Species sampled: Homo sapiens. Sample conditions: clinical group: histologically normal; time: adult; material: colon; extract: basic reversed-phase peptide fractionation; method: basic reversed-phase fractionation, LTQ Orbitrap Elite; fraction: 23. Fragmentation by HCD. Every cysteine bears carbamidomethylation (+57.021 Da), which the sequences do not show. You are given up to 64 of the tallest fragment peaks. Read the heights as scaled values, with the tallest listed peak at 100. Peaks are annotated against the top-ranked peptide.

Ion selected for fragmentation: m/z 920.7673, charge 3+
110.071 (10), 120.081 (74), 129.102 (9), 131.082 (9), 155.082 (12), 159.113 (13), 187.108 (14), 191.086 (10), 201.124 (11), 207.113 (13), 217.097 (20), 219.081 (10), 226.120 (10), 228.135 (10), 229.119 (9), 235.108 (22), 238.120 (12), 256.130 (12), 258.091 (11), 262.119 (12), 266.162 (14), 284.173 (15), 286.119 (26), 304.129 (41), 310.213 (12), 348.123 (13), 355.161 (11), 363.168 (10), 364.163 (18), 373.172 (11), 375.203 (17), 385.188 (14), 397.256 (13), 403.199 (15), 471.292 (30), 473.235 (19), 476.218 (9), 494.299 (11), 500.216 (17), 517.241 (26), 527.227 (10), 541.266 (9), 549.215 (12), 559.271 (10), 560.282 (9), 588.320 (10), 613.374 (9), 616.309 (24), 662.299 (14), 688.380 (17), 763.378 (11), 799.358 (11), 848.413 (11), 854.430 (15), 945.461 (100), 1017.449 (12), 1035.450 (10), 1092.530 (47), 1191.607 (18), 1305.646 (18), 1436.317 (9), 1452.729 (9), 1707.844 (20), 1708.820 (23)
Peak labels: y7 945.461, immonium F 120.081, y8 1092.530, b3-18 304.129, int(PGTFN) 517.241, int(PGTFNV) 616.309, b2 235.108, y14 1707.844, b2-18 217.097, y7^2 473.235, y9 1191.607, y10 1305.646, y5 688.380, b4-18 403.199, y2 284.173, y14^2 854.430, y2-18 266.162, int(PCYQL) 662.299, int(SV) 187.108, a2 207.113, y3 397.256, int(SV-28) 159.113, int(SME) 348.123, int(PCYQ) 549.215, int(PGT) 256.130, int(FN) 262.119, int(PG) 155.082, int(PGT-18) 238.120, int(PCYQLH) 799.358, int(SVEG) 373.172, int(VE-28) 201.124, int(PC) 258.091, y6 848.413, int(SM-28) 191.086, b10-18 1035.450, int(TFN) 363.168, int(SM) 219.081, immonium H 110.071, int(VE) 229.119, y11 1452.729, y1-18 129.102
ID: FSSVEGVSMEPGTFNVFPCYQLHK
How sure: 90%
Mods: only the fixed ones
Precursor mass error: +2.8 ppm
Matched intensity: 72%
Residues the ladder does not order: F1-S2, S3-E10, P11-T13, Y20-Q21, H23-K24